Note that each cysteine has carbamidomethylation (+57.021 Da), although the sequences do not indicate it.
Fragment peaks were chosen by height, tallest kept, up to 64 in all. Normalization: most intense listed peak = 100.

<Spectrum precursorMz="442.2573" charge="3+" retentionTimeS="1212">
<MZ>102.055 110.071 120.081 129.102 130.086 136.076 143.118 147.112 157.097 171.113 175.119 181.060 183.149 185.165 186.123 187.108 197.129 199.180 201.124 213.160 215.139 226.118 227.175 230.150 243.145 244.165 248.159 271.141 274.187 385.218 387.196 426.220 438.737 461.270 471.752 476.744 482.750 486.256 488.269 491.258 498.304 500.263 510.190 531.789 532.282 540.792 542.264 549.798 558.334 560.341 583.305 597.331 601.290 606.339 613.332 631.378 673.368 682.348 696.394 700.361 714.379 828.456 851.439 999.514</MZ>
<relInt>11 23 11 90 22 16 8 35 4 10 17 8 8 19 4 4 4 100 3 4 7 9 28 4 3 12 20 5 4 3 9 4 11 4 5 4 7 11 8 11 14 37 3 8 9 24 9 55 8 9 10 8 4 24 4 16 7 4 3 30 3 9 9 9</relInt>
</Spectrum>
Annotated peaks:
110.071,immonium H
129.102,y1-H2O
130.086,y1-NH3
147.112,y1
157.097,int VG
185.165,int LV-CO
199.180,a2
213.160,int LV
227.175,b2
230.150,y2-H2O
243.145,int NK
248.159,y2
271.141,int VGN
385.218,y3
387.196,int GNKS
471.752,y8++
491.258,y9-H2O++
498.304,y4
500.263,y9++
540.792,y10-H2O++
549.798,y10++
597.331,y11-H2O++
606.339,y11++
613.332,y5
682.348,y6-H2O
700.361,y6
828.456,y7
999.514,y9
Top hit: LLVGNKSDLHTK
Confidence in the match: high
Theoretical neutral mass: 1323.7510 Da
Precursor mass error: -0.7 ppm
Share of listed intensity explained: 68%
Cleavages seen: 11 of 11
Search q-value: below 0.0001
Species: Nasonia vitripennis
Neutral mass: 1323.750 Da
Residues the ladder does not order: none

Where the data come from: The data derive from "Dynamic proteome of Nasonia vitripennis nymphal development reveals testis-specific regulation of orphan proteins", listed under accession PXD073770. Sample: Nasonia vitripennis. The peptides result from digestion with trypsin. The mass spectrometer used for acquisition was Q Exactive HF.